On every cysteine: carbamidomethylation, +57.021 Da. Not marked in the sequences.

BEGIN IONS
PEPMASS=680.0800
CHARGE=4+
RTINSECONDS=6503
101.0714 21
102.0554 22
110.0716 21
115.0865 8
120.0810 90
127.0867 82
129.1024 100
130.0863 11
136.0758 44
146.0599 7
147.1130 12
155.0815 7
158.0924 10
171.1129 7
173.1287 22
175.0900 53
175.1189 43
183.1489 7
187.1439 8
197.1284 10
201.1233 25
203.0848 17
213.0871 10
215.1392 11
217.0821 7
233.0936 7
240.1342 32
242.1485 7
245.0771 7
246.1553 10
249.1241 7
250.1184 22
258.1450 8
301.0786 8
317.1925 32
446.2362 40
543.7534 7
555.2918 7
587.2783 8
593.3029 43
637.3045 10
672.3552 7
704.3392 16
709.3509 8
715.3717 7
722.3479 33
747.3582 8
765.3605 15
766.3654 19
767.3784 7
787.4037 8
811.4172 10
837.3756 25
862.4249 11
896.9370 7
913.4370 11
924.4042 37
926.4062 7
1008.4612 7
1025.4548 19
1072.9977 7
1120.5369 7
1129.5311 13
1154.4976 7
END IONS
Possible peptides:
- AMEKLESVRDKFQETSDEFEAAR as its M+1 isotope | 85%
- AMEKLESVRDKFQ[Deamidated]ETSDEFEAAR | 5%
The 1 Da shift has two readings: isotope or deamidation.
PTMs: none | Molecular formula: C115H182N32O42S | Monoisotopic mass: 2715.2810 Da | Explained intensity: 49% | Bonds covered: 11 of 22 | Source protein: Structural maintenance of chromosomes protein 1A (SMC1A, Q14683) | Taxon: Homo sapiens | Observed mass: 2716.291 Da (M+1 peak) | Order not fixed by the main ion series: A1-M2, E3-Q13
Fragment matches (top candidate): immonium F (120.08); a2 (175.09); y5 (593.30); y1 (175.12); y4 (446.24); y8 (924.40); y6 (722.35); EK-18 internal (240.13); y3 (317.19); y7 (837.38); immonium E (102.06); immonium Q (101.07); y9 (1025.45); b2 (203.08); y6-18 (704.34); y2 (246.16); y1-17 (158.09); EK internal (258.15); DE internal (245.08); y10 (1154.50); b5-18 (555.29); y19-17(2+) (1120.54); ES internal (217.08)

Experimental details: Sampled organism(s): Homo sapiens. Digestion: trypsin. MS2 fragmentation method: HCD.